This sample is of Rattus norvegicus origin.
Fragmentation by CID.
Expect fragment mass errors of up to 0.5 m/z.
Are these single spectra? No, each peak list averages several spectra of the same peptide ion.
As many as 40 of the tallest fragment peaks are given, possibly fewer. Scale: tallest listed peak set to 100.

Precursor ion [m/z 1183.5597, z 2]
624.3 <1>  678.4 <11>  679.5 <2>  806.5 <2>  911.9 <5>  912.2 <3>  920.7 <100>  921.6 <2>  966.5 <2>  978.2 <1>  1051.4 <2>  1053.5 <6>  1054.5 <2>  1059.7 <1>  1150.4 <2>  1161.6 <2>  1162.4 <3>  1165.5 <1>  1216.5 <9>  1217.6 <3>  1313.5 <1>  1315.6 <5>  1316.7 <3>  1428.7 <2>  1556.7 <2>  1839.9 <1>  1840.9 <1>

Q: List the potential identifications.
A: TFYDPGEQIVYSC(+57.02)KPGYVSR
P(correct): 0.99

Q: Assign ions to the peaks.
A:
678.4	y6
806.5	y7
966.5	y8
1053.5	y9
1216.5	y10
1315.6	y11
1839.9	y16
920.7	y16 2+
624.3	b5
1051.4	b9
1150.4	b10
1313.5	b11
679.5	y6 M+1
1054.5	y9 M+1
1217.6	y10 M+1
1316.7	y11 M+1
1840.9	y16 M+1

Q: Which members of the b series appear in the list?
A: b5, b9, b10 and b11.